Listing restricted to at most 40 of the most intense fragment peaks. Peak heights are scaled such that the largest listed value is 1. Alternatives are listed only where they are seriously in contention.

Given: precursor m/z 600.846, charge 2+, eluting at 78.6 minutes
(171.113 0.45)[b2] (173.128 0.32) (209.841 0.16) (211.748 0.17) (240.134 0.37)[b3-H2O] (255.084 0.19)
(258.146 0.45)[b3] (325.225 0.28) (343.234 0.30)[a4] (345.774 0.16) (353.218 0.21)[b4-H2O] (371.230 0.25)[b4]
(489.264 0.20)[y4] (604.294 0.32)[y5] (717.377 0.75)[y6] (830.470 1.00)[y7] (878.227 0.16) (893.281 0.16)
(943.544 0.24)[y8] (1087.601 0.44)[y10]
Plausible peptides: {"LGSIIIDVENK": "99%"}
Modified residues: none | Elemental formula: C53H93N13O18 | Bond coverage: 7 of 10 | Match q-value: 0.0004 | Protein match: 5-oxoprolinase (BV898_04656, A0A1W0X203) | Precursor neutral mass: 1199.677 Da

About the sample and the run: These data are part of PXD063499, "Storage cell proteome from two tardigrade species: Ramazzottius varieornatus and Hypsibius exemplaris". Organisms in this study: Ramazzottius varieornatus and Hypsibius exemplaris. The sample: material: storage cells; treatment: starved 48 h. The proteins had been digested by trypsin. Which instrument and fragmentation? Orbitrap Exploris 480 and HCD.